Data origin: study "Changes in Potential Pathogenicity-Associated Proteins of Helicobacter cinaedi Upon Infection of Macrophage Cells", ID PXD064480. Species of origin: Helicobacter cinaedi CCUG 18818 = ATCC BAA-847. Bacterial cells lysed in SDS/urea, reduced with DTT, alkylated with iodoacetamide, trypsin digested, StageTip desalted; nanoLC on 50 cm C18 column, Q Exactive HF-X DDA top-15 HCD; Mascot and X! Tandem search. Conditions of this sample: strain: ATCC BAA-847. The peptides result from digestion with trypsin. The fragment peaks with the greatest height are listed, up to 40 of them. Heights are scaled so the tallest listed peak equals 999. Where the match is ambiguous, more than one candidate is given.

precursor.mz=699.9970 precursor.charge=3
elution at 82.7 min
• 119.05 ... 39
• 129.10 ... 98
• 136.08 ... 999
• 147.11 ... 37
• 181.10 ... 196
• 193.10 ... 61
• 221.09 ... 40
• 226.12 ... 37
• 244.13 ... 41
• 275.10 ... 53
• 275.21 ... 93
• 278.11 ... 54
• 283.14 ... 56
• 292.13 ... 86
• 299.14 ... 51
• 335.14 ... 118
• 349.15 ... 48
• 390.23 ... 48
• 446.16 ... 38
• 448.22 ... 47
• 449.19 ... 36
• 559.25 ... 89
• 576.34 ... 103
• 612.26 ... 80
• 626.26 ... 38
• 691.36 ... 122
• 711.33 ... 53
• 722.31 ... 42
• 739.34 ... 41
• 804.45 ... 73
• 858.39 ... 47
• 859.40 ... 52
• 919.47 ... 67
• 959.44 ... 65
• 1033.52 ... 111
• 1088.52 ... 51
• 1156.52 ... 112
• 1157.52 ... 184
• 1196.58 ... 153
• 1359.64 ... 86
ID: YQGYNLYYNDIDSVDKK
Posterior probability: 99%
Monoisotopic mass: 2096.9691 Da
Intensity explained: 71%
Bond coverage: 13 of 16
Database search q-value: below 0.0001
From protein: TonB-dependent receptor (HCBAA847_1016, A0AAI8MMY8)
Position in protein: 627-643
Order not shown by the fragments: Y1-Q2, Y4-N5, S13-V14
Ions assigned:
  129.10 y1-H2O
  136.08 immonium Y
  147.11 y1
  193.10 int. GY-CO
  221.09 int. GY
  244.13 int. DK
  275.10 b2-NH3
  275.21 y2
  278.11 int. YN
  292.13 b2
  335.14 int. GYN
  349.15 b3
  390.23 y3
  448.22 int. GYNL
  576.34 y5
  626.26 b5
  691.36 y6
  722.31 b6-NH3
  739.34 b6
  804.45 y7
  919.47 y8
  959.44 y16-NH3(2+)
  1033.52 y9
  1196.58 y10
  1359.64 y11